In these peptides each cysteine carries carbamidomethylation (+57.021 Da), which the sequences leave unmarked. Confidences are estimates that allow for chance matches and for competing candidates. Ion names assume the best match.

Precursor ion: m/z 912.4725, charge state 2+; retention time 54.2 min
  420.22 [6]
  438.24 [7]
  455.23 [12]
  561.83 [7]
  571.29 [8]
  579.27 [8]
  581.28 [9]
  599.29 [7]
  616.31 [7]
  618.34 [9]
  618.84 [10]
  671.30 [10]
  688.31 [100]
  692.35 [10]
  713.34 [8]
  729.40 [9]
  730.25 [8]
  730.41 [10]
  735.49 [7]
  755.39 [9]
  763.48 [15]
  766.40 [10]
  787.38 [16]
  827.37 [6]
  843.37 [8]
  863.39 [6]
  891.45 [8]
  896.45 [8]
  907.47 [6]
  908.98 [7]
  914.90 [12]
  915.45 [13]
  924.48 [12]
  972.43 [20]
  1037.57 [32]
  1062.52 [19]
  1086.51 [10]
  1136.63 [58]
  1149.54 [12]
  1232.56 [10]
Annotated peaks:
688.31	y6+
766.40	b7+
787.38	y7+
924.48	b9+
1037.57	b10+
1136.63	b11+
Putative IDs:
1. VSHIELSSAIVPNLESE (90%)
Modified residues: none
Elemental formula: C79H130N20O29
Monoisotopic mass: 1822.9313 Da
Bond coverage: 4 of 16
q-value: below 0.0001
Precursor neutral mass: 1822.930 Da

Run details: Sampled organism(s): Arabidopsis thaliana. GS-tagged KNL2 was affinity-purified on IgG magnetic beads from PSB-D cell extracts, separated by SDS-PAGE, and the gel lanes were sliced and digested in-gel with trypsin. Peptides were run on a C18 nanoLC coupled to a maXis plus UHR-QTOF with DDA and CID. Experimental condition: extract: IgG bead affinity purification, in-gel tryptic digest. Digestion of the proteins employed trypsin. MS used: maXis.